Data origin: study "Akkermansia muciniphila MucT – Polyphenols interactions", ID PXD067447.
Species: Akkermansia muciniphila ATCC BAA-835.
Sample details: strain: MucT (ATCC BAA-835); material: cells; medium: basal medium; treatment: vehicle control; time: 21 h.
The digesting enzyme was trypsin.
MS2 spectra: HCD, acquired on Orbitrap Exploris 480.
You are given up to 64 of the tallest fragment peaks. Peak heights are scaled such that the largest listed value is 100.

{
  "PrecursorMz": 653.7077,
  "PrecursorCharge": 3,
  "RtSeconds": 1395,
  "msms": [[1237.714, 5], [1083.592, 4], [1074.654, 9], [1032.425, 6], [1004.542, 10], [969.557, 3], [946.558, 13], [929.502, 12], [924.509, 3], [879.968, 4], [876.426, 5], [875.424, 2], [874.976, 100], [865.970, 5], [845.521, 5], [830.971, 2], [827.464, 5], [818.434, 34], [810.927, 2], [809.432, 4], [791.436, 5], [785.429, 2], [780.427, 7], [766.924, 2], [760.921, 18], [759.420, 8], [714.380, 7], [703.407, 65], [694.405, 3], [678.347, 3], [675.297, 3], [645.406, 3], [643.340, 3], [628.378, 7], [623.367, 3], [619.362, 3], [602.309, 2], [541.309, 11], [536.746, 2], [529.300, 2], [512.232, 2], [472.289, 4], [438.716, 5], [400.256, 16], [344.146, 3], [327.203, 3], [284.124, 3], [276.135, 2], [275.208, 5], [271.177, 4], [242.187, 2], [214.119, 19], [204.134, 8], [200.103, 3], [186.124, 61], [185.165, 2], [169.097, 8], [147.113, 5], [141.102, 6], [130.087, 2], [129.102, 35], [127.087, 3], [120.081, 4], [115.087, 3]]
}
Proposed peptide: AAGVKTADLKGGVLYDPVGK [probable, 90%]
PTMs: none | Molecular formula: C88H147N23O27 | Calculated monoisotopic mass: 1958.0837 Da | Precursor error: +9.0 ppm | Backbone bonds with an ion: 11 of 19 | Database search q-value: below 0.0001 | Protein match: Methylmalonyl-CoA mutase (Amuc_1984, B2UNS9) | Protein positions: 169-188 | Organism: Akkermansia muciniphila | Order not fixed by the main ion series: A1-G3, T6-D8, G11-V13, Y15-D16, P17-V18
Matched peaks:
147.113 → y1
204.134 → y2
400.256 → y4
678.347 → y6
791.436 → y7
1004.542 → y10
623.367 → y12²⁺
766.924 → y15²⁺
830.971 → y16²⁺
200.103 → b3
714.380 → b8
827.464 → b9
780.427 → b16²⁺
129.102 → y1-H2O
130.087 → y1-NH3
186.124 → y2-H2O
929.502 → y9-H2O
115.087 → a2
Likely co-fragmented peptide: NVIDDPAYKTTVEQLKK, charge 3, m/z 654.69; its peaks: b2 214.119, y2 275.208, b3 327.203, y8 946.558, y9 1074.654, y10 1237.714